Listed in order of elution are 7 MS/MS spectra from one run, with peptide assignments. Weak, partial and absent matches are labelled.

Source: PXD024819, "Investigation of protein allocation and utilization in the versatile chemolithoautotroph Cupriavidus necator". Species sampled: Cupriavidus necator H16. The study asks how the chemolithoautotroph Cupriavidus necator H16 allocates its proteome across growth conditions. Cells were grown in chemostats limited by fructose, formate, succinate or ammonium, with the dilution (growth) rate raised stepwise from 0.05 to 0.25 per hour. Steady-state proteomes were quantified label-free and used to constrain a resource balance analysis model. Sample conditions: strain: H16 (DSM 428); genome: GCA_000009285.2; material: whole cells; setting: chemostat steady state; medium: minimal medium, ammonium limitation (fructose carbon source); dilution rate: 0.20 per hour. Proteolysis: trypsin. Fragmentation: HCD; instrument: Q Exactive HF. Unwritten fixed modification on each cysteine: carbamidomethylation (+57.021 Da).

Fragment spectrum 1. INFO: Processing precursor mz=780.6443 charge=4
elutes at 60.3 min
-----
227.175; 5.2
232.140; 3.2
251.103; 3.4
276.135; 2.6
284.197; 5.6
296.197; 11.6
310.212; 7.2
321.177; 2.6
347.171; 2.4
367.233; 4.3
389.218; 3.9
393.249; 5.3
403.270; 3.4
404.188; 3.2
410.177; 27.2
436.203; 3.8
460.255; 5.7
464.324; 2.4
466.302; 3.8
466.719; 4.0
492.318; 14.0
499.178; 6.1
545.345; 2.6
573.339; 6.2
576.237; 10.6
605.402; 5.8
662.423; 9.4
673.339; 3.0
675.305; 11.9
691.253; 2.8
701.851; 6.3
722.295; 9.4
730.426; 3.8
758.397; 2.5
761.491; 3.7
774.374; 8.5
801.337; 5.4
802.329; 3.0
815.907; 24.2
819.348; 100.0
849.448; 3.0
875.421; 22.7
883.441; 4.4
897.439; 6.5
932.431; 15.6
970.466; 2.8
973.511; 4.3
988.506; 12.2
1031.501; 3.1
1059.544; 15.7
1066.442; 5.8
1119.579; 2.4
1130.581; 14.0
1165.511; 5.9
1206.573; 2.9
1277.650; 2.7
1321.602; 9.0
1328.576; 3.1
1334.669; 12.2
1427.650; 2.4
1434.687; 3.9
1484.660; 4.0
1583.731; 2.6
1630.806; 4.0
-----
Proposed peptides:
- (+26.02)-LGVPVIGVVDTNHSPEGIDYVIPGNDDSSK, 0.40
Identified fragments: y3 = 321.18, y4 = 436.20, y7 = 722.30, y8 = 819.35, y8^2 = 410.18, y9 = 932.43, y9^2 = 466.72, y10 = 1031.50, b3 = 296.20, b4 = 393.25, b5 = 492.32, b6 = 605.40, b7 = 662.42, b8 = 761.49, b17^2 = 849.45, y8-H2O = 801.34, y8-NH3 = 802.33, a5 = 464.32, internal-PVI = 310.21, internal-PVIG = 367.23, internal-PVIGV = 466.30, internal-PGNDD = 499.18

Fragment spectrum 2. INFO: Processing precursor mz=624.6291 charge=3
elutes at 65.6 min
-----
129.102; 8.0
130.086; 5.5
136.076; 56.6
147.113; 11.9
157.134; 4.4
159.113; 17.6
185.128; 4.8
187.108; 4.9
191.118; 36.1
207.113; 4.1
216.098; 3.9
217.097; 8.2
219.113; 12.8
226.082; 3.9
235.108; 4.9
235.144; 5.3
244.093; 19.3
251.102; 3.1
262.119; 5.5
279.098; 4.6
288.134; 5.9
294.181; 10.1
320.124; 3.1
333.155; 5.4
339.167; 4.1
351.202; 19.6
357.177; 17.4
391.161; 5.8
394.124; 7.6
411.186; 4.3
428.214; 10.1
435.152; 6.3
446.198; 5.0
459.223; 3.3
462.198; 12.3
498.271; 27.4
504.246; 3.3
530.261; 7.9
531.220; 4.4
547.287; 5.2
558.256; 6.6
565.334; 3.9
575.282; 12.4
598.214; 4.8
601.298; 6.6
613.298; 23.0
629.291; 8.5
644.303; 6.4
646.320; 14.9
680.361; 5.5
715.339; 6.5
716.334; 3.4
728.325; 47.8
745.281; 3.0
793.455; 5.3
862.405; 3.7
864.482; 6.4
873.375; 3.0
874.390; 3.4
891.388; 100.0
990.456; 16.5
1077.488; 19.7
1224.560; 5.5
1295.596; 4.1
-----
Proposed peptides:
- AFNELAFSVYDDFGFK as its M+2 isotope, 0.99
Identified fragments: y1 = 147.11, y2 = 294.18, y3 = 351.20, y4 = 498.27, y5 = 613.30, y6 = 728.33, y7 = 891.39, y7^2 = 446.20, y8 = 990.46, y9 = 1077.49, y10 = 1224.56, y11 = 1295.60, b2 = 219.11, b3 = 333.16, b4 = 462.20, b5 = 575.28, b6 = 646.32, y1-H2O = 129.10, y1-NH3 = 130.09, y7-H2O = 873.38, b5-NH3 = 558.26, b6-NH3 = 629.29, b8-H2O = 862.41, a2 = 191.12, a5 = 547.29, internal-LA-CO = 157.13, internal-SV-CO = 159.11, internal-LA = 185.13, internal-SV = 187.11, internal-FS-CO = 207.11, internal-NE-CO = 216.10, internal-FS-H2O = 217.10, internal-NE-H2O = 226.08, internal-FS = 235.11, internal-NE = 244.09, internal-YD-CO = 251.10, internal-FN = 262.12, internal-YD = 279.10, internal-DFG = 320.12, internal-NEL-H2O = 339.17, internal-NEL = 357.18, internal-FNE = 391.16, internal-YDD = 394.12, internal-NELA = 428.21, internal-DDFG = 435.15, internal-FNEL = 504.25, imm(Y) = 136.08

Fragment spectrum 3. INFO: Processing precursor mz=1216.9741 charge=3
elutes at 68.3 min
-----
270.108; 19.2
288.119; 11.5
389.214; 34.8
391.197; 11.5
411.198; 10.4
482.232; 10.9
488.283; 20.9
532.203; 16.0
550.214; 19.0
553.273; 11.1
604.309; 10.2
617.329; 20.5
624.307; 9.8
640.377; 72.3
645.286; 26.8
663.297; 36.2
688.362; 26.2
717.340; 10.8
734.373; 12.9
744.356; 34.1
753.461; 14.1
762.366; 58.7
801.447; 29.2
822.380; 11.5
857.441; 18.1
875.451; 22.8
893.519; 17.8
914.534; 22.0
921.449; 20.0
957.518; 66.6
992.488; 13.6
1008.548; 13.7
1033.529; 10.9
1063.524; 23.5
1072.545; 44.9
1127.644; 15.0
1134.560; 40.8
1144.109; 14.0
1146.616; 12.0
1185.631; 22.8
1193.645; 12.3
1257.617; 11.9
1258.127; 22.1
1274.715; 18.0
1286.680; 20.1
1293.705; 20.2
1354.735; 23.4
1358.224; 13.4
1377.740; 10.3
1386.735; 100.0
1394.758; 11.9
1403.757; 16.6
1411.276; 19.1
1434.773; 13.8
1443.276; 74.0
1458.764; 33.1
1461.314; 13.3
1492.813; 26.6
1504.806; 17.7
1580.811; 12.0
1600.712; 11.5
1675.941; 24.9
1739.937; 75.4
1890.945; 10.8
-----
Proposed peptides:
- GTEFDLVIGESLVNFTGKPAIATTIN(+0.98)GM(+15.99)LPGPTLR as its M+2 isotope, 0.90
Identified fragments: y6 = 640.38, y7 = 753.46, y9 = 957.52, y10 = 1072.55, y11 = 1185.63, y12 = 1286.68, y14 = 1458.76, y17 = 1739.94, y22^2 = 1144.11, y23^2 = 1193.65, y25^2 = 1293.71, y26^2 = 1358.22, y27^2 = 1386.74, y28^2 = 1443.28, y29^2 = 1492.81, b3 = 288.12, b5 = 550.21, b6 = 663.30, b7 = 762.37, b8 = 875.45, y9-CH4SO = 893.52, y10-CH4SO = 1008.55, y14-CH4SO = 1394.76, y17-CH4SO = 1675.94, y27-CH4SO^2 = 1354.74, y27-H2O^2 = 1377.74, y28-CH4SO^2 = 1411.28, y28-NH3^2 = 1434.77, b3-H2O = 270.11, b5-H2O = 532.20, b6-H2O = 645.29, b7-H2O = 744.36, b8-H2O = 857.44, b18-NH3 = 1890.95, a7 = 734.37

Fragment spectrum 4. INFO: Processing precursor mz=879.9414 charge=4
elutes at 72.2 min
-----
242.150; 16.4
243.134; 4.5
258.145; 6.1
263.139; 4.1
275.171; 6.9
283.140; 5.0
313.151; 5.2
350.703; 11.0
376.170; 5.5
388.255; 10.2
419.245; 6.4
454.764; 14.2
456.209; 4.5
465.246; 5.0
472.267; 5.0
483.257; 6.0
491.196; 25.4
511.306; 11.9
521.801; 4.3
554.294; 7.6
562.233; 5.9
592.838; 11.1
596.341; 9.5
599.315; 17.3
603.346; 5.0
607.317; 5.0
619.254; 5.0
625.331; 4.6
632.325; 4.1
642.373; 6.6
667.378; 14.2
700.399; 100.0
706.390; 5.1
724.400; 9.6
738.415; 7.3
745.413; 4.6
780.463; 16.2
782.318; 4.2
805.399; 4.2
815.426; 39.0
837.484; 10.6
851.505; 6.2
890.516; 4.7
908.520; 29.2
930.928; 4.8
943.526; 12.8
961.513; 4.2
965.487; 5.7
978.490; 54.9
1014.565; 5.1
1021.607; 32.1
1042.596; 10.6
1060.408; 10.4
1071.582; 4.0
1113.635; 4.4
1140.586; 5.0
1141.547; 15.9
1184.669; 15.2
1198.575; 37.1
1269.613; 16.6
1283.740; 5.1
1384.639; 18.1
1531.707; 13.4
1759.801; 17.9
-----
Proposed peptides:
- VAAPGGATVLALYVVDTGTPMFDAGYYDPSQLQK as its M+1 isotope, 0.99
Identified fragments: y2 = 275.17, y3 = 388.26, y5 = 603.35, y6 = 700.40, y6^2 = 350.70, y7 = 815.43, y8 = 978.49, y9 = 1141.55, y10 = 1198.58, y11 = 1269.61, y12 = 1384.64, y13 = 1531.71, y15 = 1759.80, y16^2 = 930.93, b3 = 242.15, b8 = 625.33, b9 = 724.40, b10 = 837.48, b11 = 908.52, b12 = 1021.61, b13 = 1184.67, b14 = 1283.74, y2-NH3 = 258.15, b8-H2O = 607.32, b9-H2O = 706.39, b11-H2O = 890.52, internal-YV = 263.14, internal-APGG = 283.14, internal-PSQ = 313.15, internal-PMF = 376.17, internal-PGGATV = 483.26, internal-PMFD = 491.20, internal-PSQLQ = 554.29, internal-PMFDA = 562.23, internal-PMFDAG = 619.25

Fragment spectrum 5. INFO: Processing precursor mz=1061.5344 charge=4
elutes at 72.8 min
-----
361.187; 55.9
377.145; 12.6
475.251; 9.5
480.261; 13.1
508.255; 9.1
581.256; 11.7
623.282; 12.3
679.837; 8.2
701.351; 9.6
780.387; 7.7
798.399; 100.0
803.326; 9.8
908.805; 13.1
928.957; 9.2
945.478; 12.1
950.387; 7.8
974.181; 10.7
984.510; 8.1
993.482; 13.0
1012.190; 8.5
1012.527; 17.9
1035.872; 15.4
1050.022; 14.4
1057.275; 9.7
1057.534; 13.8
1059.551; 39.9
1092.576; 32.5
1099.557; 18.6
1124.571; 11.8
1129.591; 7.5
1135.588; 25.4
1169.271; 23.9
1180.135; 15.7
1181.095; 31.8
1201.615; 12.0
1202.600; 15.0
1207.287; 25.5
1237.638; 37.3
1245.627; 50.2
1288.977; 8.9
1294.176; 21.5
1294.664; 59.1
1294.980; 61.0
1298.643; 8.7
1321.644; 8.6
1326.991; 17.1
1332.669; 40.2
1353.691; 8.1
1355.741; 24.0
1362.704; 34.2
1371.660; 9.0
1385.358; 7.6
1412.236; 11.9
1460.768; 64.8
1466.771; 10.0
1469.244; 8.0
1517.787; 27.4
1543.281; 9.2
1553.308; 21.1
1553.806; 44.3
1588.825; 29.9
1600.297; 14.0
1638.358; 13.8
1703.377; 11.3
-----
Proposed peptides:
- VFNFDNTEVAANPVHLLYVLEQQIEREQFPPEQEAK as its M+1 isotope, 0.95
Identified fragments: y4 = 475.25, y6 = 701.35, y7 = 798.40, y8 = 945.48, y11^2 = 679.84, y15^2 = 928.96, y16^2 = 993.48, y17^2 = 1050.02, y18^2 = 1099.56, y19^2 = 1181.10, y20^2 = 1237.64, y21^2 = 1294.18, y22^2 = 1362.70, y22^3 = 908.81, y23^2 = 1412.24, y24^2 = 1460.77, y24^3 = 974.18, y25^2 = 1517.79, y25^3 = 1012.19, y26^2 = 1553.31, y26^3 = 1035.87, y27^2 = 1588.83, y27^3 = 1059.55, y28^2 = 1638.36, y28^3 = 1092.58, y29^3 = 1135.59, y30^3 = 1169.27, y31^3 = 1207.29, y32^3 = 1245.63, y33^3 = 1294.66, y34^3 = 1332.67, b3 = 361.19, b4 = 508.26, b5 = 623.28, y7-H2O = 780.39, y22-H2O^2 = 1353.69, b8-NH3 = 950.39, a4 = 480.26, internal-NFD = 377.15, internal-PPEQE = 581.26, y25^3 13C = 1012.53, y26^2 13C = 1553.81

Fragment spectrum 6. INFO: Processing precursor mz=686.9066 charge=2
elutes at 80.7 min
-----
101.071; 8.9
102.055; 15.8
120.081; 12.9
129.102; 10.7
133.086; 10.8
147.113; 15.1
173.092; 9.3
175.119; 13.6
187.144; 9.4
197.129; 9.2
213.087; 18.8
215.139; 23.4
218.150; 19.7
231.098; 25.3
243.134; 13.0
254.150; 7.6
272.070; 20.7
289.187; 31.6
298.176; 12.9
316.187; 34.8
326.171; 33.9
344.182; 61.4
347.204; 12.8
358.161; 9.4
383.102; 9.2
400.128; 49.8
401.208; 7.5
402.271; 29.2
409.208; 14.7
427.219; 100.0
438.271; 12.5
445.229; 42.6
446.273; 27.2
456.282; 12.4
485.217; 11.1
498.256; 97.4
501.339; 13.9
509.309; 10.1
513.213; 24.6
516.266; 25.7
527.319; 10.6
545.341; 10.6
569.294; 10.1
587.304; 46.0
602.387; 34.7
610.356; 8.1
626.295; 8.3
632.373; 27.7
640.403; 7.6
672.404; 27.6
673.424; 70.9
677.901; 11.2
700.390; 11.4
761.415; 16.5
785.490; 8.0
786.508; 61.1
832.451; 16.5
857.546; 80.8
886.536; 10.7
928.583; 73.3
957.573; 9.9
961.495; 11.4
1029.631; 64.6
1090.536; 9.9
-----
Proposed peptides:
- (+27.99)-TTLTAAIATVLAAK, 0.85
Identified fragments: y1 = 147.11, y2 = 218.15, y3 = 289.19, y4 = 402.27, y5 = 501.34, y6 = 602.39, y7 = 673.42, y8 = 786.51, y9 = 857.55, y10 = 928.58, y11 = 1029.63, b2 = 231.10, b3 = 344.18, b4 = 445.23, b5 = 516.27, b6 = 587.30, b7 = 700.39, y1-H2O = 129.10, y10-NH3^2 = 456.28, b2-H2O = 213.09, b3-H2O = 326.17, b4-H2O = 427.22, b5-H2O = 498.26, b6-H2O = 569.29, a1 = 102.06, a3 = 316.19, prec-H2O^2 = 677.90, internal-TA = 173.09, internal-TL-CO = 187.14, internal-TL-H2O = 197.13, internal-TL = 215.14

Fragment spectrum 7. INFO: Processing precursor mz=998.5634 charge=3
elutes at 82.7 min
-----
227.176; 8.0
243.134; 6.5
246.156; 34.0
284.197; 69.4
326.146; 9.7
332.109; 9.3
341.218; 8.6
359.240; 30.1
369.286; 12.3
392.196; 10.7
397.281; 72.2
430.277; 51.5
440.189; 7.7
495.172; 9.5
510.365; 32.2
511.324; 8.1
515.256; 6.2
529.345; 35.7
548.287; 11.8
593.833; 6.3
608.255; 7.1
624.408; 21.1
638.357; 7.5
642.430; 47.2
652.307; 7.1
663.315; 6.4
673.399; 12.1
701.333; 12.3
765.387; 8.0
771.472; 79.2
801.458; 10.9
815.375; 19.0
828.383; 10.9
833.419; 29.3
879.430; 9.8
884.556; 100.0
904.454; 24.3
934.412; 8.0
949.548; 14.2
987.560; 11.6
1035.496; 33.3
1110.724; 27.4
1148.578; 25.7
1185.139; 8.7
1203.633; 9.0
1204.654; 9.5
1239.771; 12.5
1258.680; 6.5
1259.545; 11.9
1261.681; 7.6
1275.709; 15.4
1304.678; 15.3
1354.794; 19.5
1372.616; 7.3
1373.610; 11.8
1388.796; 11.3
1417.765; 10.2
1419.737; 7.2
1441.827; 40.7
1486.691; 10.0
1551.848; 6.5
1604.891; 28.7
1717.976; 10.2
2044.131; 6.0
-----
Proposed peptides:
- AIVIINPNNPTGALYSDELLLEIVAIAR as its M+1 isotope, 0.99
Identified fragments: y2 = 246.16, y3 = 359.24, y4 = 430.28, y5 = 529.35, y6 = 642.43, y7 = 771.47, y8 = 884.56, y10 = 1110.72, y11 = 1239.77, y12 = 1354.79, y13 = 1441.83, y14 = 1604.89, y15 = 1717.98, y19 = 2044.13, y22^2 = 1185.14, b3 = 284.20, b4 = 397.28, b5 = 510.37, b6 = 624.41, b9 = 949.55, b13 = 1275.71, b14 = 1388.80, b15 = 1551.85, b13-NH3 = 1258.68, a4 = 369.29, internal-II = 227.18, internal-EL = 243.13, internal-NPN = 326.15, internal-SDE = 332.11, internal-IIN = 341.22, internal-NPNN = 440.19, internal-YSDE = 495.17